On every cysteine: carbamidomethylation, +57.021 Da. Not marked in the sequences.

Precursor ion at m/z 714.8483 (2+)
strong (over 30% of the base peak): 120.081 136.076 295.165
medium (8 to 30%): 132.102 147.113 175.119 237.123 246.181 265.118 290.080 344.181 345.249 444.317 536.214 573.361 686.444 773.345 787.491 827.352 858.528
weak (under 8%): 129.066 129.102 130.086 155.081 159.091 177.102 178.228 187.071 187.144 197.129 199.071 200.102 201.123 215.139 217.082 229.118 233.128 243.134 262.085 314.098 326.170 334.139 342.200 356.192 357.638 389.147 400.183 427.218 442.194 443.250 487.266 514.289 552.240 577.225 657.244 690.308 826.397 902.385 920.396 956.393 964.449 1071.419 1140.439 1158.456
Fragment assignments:
mz,ion
120.08,imm(F)
129.07,b2
132.10,y1
136.08,imm(Y)
200.10,b3
295.17,y2
326.17,int LTE-H2O
334.14,int AFD
344.18,int LTE
577.23,b6
690.31,b7
773.35,b8-H2O
902.39,b9-H2O
920.40,b9
First choice: AGAFDDLTELTYL
Confidence: 99%
Other contenders: none
Monoisotopic mass: 1427.6820 Da; Mass error: +0.0 ppm; Bond coverage: 7 of 12; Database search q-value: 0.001; Neutral mass: 1427.682 Da; Order not shown by the fragments: A1-G2, F4-D6, T8-E9, L10-T11

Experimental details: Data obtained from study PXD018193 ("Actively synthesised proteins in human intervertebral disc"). The sample was sourced from Homo sapiens. Protein cleavage by trypsin. MS/MS on Orbitrap Fusion Lumos, fragmentation by HCD.